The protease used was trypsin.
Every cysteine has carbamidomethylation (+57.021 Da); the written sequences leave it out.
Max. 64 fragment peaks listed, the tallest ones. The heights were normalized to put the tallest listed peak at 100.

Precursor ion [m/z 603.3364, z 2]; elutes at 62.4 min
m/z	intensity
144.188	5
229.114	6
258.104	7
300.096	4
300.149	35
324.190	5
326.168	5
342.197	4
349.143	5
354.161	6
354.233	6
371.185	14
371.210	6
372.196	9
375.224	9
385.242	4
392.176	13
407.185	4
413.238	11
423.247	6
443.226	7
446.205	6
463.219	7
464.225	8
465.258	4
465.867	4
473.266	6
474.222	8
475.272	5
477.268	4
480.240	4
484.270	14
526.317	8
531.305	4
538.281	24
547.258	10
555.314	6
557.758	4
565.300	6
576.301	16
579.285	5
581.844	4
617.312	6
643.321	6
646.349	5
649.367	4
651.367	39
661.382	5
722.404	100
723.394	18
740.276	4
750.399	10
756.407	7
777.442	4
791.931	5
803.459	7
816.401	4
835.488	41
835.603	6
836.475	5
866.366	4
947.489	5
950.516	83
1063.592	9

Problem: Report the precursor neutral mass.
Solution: A neutral mass of 1204.658 Da follows from (m/z − 1.00728) × 2.

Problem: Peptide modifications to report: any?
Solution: No, none to report.

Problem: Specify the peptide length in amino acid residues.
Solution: Number of residues: 11.

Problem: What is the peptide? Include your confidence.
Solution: AAIDIALYDIK
Confidence: 99%

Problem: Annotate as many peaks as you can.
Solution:
int. IDI	342.197
b(4)	371.185
y(3)	375.224
int. LYD	392.176
int. AIDI	413.238
int. ALYD	463.219
b(5)	484.270
y(4)	538.281
b(6)	555.314
y(5)	651.367
y(6)	722.404
y(7)	835.488
y(8)	950.516
y(9)	1063.592

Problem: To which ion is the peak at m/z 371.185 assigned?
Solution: At m/z 371.185: b(4), corresponding to the first 4 residues (AAID), charge 1+.